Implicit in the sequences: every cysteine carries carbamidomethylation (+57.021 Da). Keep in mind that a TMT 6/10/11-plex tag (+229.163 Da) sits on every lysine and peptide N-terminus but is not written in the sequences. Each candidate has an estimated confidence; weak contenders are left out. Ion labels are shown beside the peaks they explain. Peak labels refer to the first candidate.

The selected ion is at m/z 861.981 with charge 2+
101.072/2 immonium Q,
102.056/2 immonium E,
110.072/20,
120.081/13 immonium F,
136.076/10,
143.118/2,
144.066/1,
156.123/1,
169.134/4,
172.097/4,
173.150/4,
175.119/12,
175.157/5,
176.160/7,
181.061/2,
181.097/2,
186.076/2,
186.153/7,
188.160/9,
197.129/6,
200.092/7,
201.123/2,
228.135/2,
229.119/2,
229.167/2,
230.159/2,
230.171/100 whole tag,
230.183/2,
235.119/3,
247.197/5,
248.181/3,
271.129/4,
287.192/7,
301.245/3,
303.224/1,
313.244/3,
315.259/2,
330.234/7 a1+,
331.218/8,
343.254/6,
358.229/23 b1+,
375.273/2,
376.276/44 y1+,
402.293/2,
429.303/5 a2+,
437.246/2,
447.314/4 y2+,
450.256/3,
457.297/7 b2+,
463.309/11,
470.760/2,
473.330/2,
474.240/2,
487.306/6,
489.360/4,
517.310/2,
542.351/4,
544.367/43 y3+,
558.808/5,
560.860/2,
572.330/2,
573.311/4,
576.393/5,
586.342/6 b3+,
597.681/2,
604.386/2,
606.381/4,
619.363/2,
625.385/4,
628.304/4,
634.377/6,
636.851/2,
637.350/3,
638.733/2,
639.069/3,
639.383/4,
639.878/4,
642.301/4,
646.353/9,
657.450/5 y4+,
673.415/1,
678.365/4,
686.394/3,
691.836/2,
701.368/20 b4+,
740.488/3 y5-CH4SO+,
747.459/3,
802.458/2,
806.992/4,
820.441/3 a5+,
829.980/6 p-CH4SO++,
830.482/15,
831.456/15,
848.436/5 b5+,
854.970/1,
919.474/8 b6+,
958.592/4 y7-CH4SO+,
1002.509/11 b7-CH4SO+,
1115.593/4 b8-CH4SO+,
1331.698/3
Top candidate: QVEDFAM[Oxidation]IPAK
Conf.: almost certain
Molecular formula: C72[13C]8H129N15[15N]2O22S
Intensity explained: 50%
Protein match: DNA-directed RNA polymerase III subunit RPC3 (Polr3c, Q9D483)
Organism: Mus musculus
Neutral mass: 1721.947 Da

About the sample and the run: The biological material was derived from Mus musculus. Conditions of this sample: strain: C57BL/6 background; material: tibialis anterior muscle; health: mixed: healthy and Duchenne muscular dystrophy models; multiplexed genotypes: wild type, mdx, mdx52 (3 mice each); fraction: IEF fraction 40. The protease used was trypsin. The fragmentation method was HCD, and the measurements were made on Q Exactive.